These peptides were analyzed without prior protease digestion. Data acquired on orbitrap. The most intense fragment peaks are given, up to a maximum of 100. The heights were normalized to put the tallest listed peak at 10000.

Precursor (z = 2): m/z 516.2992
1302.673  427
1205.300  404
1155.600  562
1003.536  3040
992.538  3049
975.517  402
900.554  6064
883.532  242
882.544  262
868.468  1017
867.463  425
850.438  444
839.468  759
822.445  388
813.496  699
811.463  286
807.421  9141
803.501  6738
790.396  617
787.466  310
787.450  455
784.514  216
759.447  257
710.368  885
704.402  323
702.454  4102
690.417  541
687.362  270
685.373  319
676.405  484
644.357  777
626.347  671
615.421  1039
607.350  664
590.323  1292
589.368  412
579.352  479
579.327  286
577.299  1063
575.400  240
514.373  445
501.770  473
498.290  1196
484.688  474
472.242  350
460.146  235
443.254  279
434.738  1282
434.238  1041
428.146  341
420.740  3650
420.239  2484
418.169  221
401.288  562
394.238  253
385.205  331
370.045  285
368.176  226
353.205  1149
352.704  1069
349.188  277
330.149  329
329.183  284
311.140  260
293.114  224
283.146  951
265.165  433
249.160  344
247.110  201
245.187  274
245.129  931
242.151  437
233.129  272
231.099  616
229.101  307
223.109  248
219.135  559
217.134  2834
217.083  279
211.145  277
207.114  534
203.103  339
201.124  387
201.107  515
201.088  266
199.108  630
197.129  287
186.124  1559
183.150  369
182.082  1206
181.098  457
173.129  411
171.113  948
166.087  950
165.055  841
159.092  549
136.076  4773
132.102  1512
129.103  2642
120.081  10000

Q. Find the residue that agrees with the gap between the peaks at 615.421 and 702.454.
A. The separation is 87.033, consistent with serine (S) at residue mass 87.032.

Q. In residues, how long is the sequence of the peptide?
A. 9 residues.

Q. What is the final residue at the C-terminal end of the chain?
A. Leucine or isoleucine, symbol L/I.

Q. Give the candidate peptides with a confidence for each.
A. MPTSTILRL
Match probability: 98%

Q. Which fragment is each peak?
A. {"132.102": "y1", "401.288": "y3", "514.373": "y4", "615.421": "y5", "702.454": "y6", "803.501": "y7", "900.554": "y8", "229.101": "b2", "330.149": "b3", "882.544": "y8-H2O", "883.532": "y8-NH3", "201.107": "a2"}